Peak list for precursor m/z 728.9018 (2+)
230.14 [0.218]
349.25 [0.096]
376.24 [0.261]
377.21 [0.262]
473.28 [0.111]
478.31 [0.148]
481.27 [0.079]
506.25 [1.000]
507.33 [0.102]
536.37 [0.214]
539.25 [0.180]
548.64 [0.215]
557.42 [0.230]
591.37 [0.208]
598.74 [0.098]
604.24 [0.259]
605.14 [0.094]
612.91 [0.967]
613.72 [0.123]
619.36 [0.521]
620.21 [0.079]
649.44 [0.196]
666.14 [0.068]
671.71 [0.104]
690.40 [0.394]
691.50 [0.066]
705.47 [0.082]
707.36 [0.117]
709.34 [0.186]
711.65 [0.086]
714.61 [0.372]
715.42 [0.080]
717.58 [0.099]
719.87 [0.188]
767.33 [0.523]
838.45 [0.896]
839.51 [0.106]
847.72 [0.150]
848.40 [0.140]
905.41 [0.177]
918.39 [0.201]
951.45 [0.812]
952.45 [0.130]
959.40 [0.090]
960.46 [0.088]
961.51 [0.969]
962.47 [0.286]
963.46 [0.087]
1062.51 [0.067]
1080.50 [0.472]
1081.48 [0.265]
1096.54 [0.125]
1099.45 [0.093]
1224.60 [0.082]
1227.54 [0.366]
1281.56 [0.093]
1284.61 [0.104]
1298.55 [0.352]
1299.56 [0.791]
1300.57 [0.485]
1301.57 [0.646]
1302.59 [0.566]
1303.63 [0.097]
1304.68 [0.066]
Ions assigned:
  349.25 a1
  376.24 y1
  377.21 b1
  478.31 a2
  506.25 b2
  507.33 b2+i
  539.25 y2
  591.37 a3
  619.36 b3
  620.21 b3+i
  690.40 b4
  691.50 b4+i
  719.87 precursor-H2O^2
  767.33 y3
  838.45 y4
  839.51 y4+i
  918.39 b5
  951.45 y5
  952.45 y5+i
  1062.51 y6-H2O
  1080.50 y6
Proposed sequence: [TMT6plex]-FEIAC[Nethylmaleimide]YK[TMT6plex] [confident]
Modified residues: a TMT 6/10/11-plex tag on the N-terminus, N-ethylmaleimide on C5 and a TMT 6/10/11-plex tag on K7
Calculated mass: 1455.7838 Da
Matched intensity: 40%
Organism: Mus musculus
Order taken from the database: none

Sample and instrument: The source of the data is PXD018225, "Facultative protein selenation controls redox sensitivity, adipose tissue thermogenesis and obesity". Source organism: Mus musculus. Cleaved with trypsin. Acquisition: CID on LTQ Orbitrap Velos. MS2 resolution: low (0.5 m/z tolerance).